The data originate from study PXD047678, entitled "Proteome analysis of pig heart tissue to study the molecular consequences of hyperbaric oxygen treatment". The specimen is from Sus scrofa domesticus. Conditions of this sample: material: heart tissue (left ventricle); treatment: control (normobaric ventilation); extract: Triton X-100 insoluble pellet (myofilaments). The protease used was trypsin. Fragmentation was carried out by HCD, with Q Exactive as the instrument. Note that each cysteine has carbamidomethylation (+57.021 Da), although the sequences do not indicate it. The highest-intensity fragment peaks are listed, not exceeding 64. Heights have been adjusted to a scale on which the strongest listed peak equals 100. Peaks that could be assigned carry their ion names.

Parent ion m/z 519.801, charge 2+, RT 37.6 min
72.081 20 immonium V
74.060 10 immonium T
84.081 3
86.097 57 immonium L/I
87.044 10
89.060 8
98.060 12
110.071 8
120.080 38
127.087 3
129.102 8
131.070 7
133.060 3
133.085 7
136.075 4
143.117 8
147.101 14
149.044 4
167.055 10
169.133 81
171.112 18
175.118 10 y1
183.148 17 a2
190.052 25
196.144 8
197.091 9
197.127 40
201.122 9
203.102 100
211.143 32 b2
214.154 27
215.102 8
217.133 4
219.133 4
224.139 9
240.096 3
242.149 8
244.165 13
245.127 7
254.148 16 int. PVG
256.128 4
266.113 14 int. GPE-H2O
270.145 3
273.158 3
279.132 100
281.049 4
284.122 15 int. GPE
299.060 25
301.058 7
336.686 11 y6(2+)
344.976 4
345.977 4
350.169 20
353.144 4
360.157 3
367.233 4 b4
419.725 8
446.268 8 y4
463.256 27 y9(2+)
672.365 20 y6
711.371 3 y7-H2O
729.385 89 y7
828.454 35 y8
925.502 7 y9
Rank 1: IPVGPETLGR (very strong, 99%)
Mods: none; Formula: C46H79N13O14; Intensity explained: 36%; Backbone bonds with an ion: 6 of 9; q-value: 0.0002; Measured neutral mass: 1037.587 Da; Stretches of unproven order: P5-E6, T7-G9